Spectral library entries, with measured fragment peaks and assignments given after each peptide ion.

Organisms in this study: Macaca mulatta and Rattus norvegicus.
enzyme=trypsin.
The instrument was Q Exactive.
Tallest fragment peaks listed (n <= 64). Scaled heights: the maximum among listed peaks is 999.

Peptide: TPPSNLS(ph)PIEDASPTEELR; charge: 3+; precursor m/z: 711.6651
147.113 : 100
155.081 : 83
171.112 : 277 a2
175.118 : 118 y1
183.149 : 113
199.107 : 244 b2
227.065 : 74 internal ED-H2O
227.101 : 75
245.075 : 76 internal ED
247.129 : 90
258.098 : 233
266.161 : 153
267.107 : 76
275.124 : 522
275.206 : 138
288.202 : 178 y2
324.177 : 69
372.697 : 286 y6++
374.703 : 113
386.156 : 140
388.700 : 86
412.265 : 182
417.243 : 71 y3
431.244 : 231
546.288 : 125 y4
549.324 : 132
567.278 : 110
570.287 : 142
570.781 : 68
578.291 : 127
610.321 : 95 b6
614.363 : 137
638.809 : 183
643.334 : 510
647.332 : 256 y5
648.314 : 79
663.386 : 132
679.340 : 207 b7-H3PO4
694.346 : 80
700.347 : 83
702.854 : 125
703.364 : 129
727.360 : 68 y6-NH3
737.342 : 75
744.387 : 999 y6
775.334 : 71
831.417 : 398 y7
874.401 : 267
889.476 : 99 b9-H3PO4
902.452 : 208 y8
935.438 : 87
969.434 : 72 b9-H2O
983.468 : 75
1002.503 : 97
1011.462 : 256
1017.477 : 252 y9
1019.556 : 132
1020.540 : 71
1128.505 : 82 y10-H2O
1130.579 : 79
1146.527 : 217 y10
1148.601 : 385
1231.519 : 83 b11
1285.665 : 81
Confidence: 98%

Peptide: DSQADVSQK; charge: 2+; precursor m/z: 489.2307
70.066 : 370
72.081 : 352 imm(V)
75.056 : 120
84.045 : 523 imm(Q-NH3)
84.081 : 721 imm(K-NH3)
86.097 : 94
88.040 : 248 a1
97.485 : 67
101.071 : 948 imm(Q)
102.055 : 68
110.071 : 69
112.087 : 75
128.071 : 95
128.081 : 118
129.065 : 103
129.102 : 958 y1-H2O
130.049 : 228
130.086 : 126 y1-NH3
147.112 : 615 y1
157.060 : 196
169.060 : 87
175.071 : 560 a2
175.118 : 398
185.055 : 141 b2-H2O
185.164 : 119
186.087 : 102
202.081 : 81
203.065 : 267 b2
214.163 : 85
216.097 : 219 internal SQ
240.134 : 97
257.160 : 92 y2-H2O
258.142 : 422 y2-NH3
275.171 : 132 y2
276.154 : 314
302.097 : 100
313.113 : 307 b3-H2O
327.165 : 72
362.201 : 656 y3
379.195 : 365 y7-H2O++
396.179 : 95
402.157 : 74 b4
461.271 : 411 y4
471.249 : 71
472.223 : 93
576.303 : 392 y5
647.335 : 999 y6
758.364 : 273 y7-NH3
775.389 : 114 y7
791.349 : 218
Confidence: 99%

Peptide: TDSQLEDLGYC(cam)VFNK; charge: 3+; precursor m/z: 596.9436
129.101 : 666 y1-H2O
130.085 : 85 y1-NH3
136.061 : 356
136.074 : 999 imm(Y)
147.112 : 98 y1
175.117 : 105
193.095 : 94
201.122 : 83
215.136 : 86
216.096 : 118 internal SQ
217.080 : 98 b2
226.116 : 98
227.065 : 109
232.111 : 104 internal C(cam)V-CO
255.147 : 78
260.105 : 86 internal C(cam)V
261.155 : 169 y2
381.121 : 109 internal GYC(cam)
389.177 : 84
408.222 : 294 y3
414.159 : 85 b4-H2O
432.171 : 136 b4
507.290 : 294 y4
511.646 : 104
545.250 : 137 b5
579.227 : 90
601.301 : 137
667.314 : 537 y5
789.328 : 281 b7
830.378 : 160 y6
887.397 : 575 y7
1357.671 : 100
1401.415 : 106
Confidence: 99%

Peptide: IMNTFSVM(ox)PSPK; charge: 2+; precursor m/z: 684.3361
101.071 : 367
102.055 : 155
104.053 : 133 imm(M)
110.071 : 129
120.081 : 361 imm(F)
129.065 : 63
129.102 : 999 y1-H2O
130.086 : 68 y1-NH3
136.075 : 68
141.065 : 130
147.112 : 189 y1
155.081 : 70
157.097 : 59
159.076 : 149
169.133 : 718
171.076 : 145
171.112 : 115
172.071 : 170
173.128 : 66
175.118 : 178
181.096 : 62
185.092 : 123
186.123 : 144
187.071 : 224
188.102 : 69
199.107 : 106
201.122 : 163
209.091 : 65
215.138 : 71
216.097 : 151
216.134 : 59
217.136 : 758 a2
226.118 : 69
226.153 : 60 y2-H2O
227.102 : 63
240.097 : 67
244.165 : 258 y2
245.130 : 214 b2
246.089 : 113
283.175 : 268
313.186 : 69 y3-H2O
355.160 : 71
359.028 : 113
428.251 : 309 y4
511.285 : 158 y5-CH4SO
524.771 : 178
527.284 : 278
575.286 : 202 y5
582.962 : 122
583.293 : 132
675.311 : 244
697.386 : 217 y7-CH4SO
761.384 : 370 y7
838.382 : 120
844.452 : 255 y8-CH4SO
902.426 : 59
908.449 : 257 y8
945.486 : 64
951.488 : 108
1042.519 : 63
1048.540 : 438
1059.533 : 254
1123.541 : 231 y10
1124.526 : 176 b10
Confidence: 99%